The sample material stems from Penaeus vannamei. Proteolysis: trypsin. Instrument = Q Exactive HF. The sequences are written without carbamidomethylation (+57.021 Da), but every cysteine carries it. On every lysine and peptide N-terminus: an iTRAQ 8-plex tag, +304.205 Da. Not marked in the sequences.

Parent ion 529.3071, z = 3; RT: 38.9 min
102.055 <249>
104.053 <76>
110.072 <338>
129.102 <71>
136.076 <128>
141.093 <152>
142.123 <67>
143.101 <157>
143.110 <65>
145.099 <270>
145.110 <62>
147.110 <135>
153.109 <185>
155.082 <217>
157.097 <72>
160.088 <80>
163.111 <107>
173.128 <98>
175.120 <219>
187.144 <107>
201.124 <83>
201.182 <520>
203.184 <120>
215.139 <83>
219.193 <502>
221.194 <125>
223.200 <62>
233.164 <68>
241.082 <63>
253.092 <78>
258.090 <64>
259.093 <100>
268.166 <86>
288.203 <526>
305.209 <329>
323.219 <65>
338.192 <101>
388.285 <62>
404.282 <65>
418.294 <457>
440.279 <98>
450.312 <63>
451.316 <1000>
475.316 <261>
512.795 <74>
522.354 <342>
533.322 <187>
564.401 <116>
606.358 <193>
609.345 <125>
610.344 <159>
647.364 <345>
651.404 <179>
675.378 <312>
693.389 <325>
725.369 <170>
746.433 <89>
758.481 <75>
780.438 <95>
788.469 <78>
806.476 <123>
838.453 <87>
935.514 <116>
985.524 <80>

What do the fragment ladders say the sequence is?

At charge 3+, a precursor m/z of 529.3071 gives a neutral mass of 1584.899 Da.

y ladder as read from the C-terminus, with water plus a proton (19.018) as the base:
y1 451.316: +432.298 = K(+304.21)
y2 522.354: +71.038 = A
y3 651.404: +129.050 = E
y4 780.438: +129.034 = E
From the last y ion up to MH+: 805.47 = a stretch that the mass alone does not identify

Beginning at a proton (1.007), read the b ions from the N-terminus:
b1 418.294: +417.287 = L/I with the terminal +304.21
b2 475.316: +57.022 = G
b3 606.358: +131.042 = M
b4 693.389: +87.031 = S
b5 806.476: +113.087 = L/I
b6 935.514: +129.038 = E
Last b ion to MH+ minus water: 632.38 = a stretch that the mass alone does not identify

Sequence matched: LGMSLEEAK (theoretical mass 1584.901 Da). The masses do not tell L from I, so that choice is not read from the ladders.

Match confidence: 99%
Annotated peaks:
102.055: imm(E)
104.053: imm(M)
305.209: intact tag
418.294: b1
451.316: y1
475.316: b2
522.354: y2
606.358: b3
651.404: y3
675.378: b4-H2O
693.389: b4
780.438: y4
788.469: b5-H2O
806.476: b5
935.514: b6